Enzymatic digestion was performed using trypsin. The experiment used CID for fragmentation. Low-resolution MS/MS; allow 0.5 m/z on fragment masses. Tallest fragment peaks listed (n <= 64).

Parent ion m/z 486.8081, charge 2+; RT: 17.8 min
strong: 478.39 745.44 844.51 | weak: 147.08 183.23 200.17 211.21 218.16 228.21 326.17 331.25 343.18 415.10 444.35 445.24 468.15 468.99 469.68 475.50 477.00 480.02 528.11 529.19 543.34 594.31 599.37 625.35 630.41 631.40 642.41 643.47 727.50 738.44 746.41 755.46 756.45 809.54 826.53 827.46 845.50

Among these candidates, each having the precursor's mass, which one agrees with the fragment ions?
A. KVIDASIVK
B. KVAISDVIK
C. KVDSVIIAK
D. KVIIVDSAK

Best fit: C
Count of matched b and y ions: 6 for A, 5 for B, 14 for C and 7 for D.

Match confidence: 99%
Fragment matches:
147.08 y1
218.16 y2
331.25 y3
343.18 b3
444.35 y4
445.24 y4 isotope
543.34 y5
625.35 b6-NH3
630.41 y6
631.40 y6 isotope
642.41 b6
745.44 y7
746.41 y7 isotope
755.46 b7
756.45 b7 isotope
826.53 b8
844.51 y8
845.50 y8 isotope